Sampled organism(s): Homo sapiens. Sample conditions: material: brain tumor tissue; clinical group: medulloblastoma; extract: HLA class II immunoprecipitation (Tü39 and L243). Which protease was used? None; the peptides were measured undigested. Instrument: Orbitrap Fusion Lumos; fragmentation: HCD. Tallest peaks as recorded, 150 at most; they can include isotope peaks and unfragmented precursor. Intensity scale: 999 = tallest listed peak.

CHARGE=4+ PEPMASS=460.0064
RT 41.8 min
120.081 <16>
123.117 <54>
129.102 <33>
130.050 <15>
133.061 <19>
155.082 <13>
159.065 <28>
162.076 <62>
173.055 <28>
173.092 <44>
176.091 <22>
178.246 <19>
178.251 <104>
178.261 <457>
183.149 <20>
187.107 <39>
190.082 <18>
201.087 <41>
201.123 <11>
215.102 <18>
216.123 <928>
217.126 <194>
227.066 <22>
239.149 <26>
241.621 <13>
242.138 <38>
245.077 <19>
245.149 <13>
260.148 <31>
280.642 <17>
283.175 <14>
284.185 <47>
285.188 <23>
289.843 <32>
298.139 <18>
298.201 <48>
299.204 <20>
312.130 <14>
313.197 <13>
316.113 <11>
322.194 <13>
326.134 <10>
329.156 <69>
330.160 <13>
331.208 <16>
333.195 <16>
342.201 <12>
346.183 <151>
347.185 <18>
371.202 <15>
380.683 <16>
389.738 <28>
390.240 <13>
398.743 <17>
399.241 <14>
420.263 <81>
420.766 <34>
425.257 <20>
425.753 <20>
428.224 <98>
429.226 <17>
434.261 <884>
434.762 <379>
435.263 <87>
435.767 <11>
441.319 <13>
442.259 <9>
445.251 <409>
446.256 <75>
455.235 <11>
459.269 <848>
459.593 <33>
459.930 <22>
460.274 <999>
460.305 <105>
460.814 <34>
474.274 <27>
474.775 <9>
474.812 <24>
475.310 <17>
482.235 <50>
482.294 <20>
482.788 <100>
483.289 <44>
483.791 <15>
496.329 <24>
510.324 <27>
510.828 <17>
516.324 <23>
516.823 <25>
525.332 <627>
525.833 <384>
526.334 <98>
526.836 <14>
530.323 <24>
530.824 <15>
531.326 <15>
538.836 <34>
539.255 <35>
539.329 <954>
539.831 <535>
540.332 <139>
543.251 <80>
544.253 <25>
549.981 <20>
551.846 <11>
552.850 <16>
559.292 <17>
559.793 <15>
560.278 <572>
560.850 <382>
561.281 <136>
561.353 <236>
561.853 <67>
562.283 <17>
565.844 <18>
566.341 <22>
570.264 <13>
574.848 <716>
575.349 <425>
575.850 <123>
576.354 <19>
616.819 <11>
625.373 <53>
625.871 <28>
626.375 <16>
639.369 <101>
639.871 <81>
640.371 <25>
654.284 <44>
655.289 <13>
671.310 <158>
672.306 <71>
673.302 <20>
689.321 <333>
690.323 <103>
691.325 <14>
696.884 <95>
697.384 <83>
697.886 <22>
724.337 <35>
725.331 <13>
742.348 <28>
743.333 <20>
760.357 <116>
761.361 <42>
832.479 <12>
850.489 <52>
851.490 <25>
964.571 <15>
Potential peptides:
* ELRQRLAPLAEDVRGN - near certain
Mods: none; Mass error: -0.1 ppm; Matched intensity: 53%; Cleavages seen: 11 of 15; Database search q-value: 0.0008; Precursor neutral mass: 1835.996 Da; Stretches of unproven order: E1-R5
Fragment annotation:
- y(1), 133.061
- y(2)-NH3, 173.055
- int(AE-CO), 173.092
- int(DV-CO), 187.107
- y(2), 190.082
- int(AE), 201.087
- int(DV), 215.102
- int(ED-H2O), 227.066
- int(ED), 245.077
- y(5) 2+, 280.642
- b(7) 3+, 289.843
- int(VRG), 313.197
- int(AED), 316.113
- b(8) 3+, 322.194
- y(3)-NH3, 329.156
- y(3)-NH3 isotope, 330.160
- b(5)-H2O 2+, 333.195
- b(5) 2+, 342.201
- y(3), 346.183
- y(3) isotope, 347.185
- int(DVR), 371.202
- y(7) 2+, 380.683
- b(6)-H2O 2+, 389.738
- b(6)-H2O 2+ isotope, 390.240
- b(6) 2+, 398.743
- b(6) 2+ isotope, 399.241
- b(7)-H2O 2+, 425.257
- y(4)-NH3, 428.224
- y(4)-NH3 isotope, 429.226
- b(7) 2+, 434.261
- b(7) 2+ isotope, 434.762
- b(7) 2+ 2nd isotope, 435.263
- b(7) 2+ 3rd isotope, 435.767
- y(4), 445.251
- y(4) isotope, 446.256
- b(8)-NH3 2+, 474.274
- b(8)-NH3 2+ isotope, 474.775
- b(8) 2+, 482.788
- b(8) 2+ isotope, 483.289
- b(8) 2+ 2nd isotope, 483.791
- b(9)-H2O 2+, 530.323
- b(9)-H2O 2+ isotope, 530.824
- b(9)-H2O 2+ 2nd isotope, 531.326
- b(9) 2+, 539.329
- b(9) 2+ isotope, 539.831
- b(9) 2+ 2nd isotope, 540.332
- y(5)-NH3, 543.251
- y(5)-NH3 isotope, 544.253
- b(14) 3+, 549.981
- y(5), 560.278
- y(5) isotope, 561.281
- y(5) 2nd isotope, 562.283
- b(10)-H2O 2+, 565.844
- b(10)-H2O 2+ isotope, 566.341
- b(10) 2+, 574.848
- b(10) 2+ isotope, 575.349
- b(10) 2+ 2nd isotope, 575.850
- b(10) 2+ 3rd isotope, 576.354
- b(11) 2+, 639.369
- b(11) 2+ isotope, 639.871
- b(11) 2+ 2nd isotope, 640.371
- y(6)-H2O, 671.310
- y(6), 689.321
- y(6) isotope, 690.323
- y(6) 2nd isotope, 691.325
- b(12) 2+, 696.884
- b(12) 2+ isotope, 697.384
- b(12) 2+ 2nd isotope, 697.886
- y(7)-H2O, 742.348
- y(7)-NH3, 743.333
- y(7), 760.357
- y(7) isotope, 761.361
- b(7)-NH3, 850.489
- b(7)-NH3 isotope, 851.490
- b(8), 964.571